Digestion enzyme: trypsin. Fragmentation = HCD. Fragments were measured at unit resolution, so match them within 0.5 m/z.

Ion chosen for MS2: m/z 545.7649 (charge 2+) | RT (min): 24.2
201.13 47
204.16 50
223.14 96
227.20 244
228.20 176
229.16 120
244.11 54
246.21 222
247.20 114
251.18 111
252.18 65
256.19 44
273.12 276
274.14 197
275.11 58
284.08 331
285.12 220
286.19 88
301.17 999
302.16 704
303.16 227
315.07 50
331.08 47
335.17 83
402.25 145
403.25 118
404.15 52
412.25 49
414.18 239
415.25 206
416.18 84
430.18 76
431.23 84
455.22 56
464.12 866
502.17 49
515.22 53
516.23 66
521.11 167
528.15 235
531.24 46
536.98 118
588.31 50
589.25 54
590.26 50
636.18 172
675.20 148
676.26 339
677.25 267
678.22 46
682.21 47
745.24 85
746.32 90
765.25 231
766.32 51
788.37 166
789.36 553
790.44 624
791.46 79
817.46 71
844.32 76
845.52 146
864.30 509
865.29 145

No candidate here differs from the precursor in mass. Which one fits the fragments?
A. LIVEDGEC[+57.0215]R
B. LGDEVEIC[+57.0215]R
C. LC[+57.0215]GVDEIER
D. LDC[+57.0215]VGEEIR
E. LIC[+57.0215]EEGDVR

Result: A, LIVEDGEC[+57.0215]R.

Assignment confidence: 99%
Assigned peaks: 335.17 (y2 +C[+57.0215]R), 464.12 (y3 +E), 521.11 (y4 +G), 636.18 (y5 +D), 765.25 (y6 +E), 864.30 (y7 +V), 227.20 (b2 +LI), 455.22 (b4 +VE), 536.98 (p-H2O 2+), 766.32 (y6 isotope), 865.29 (y7 isotope)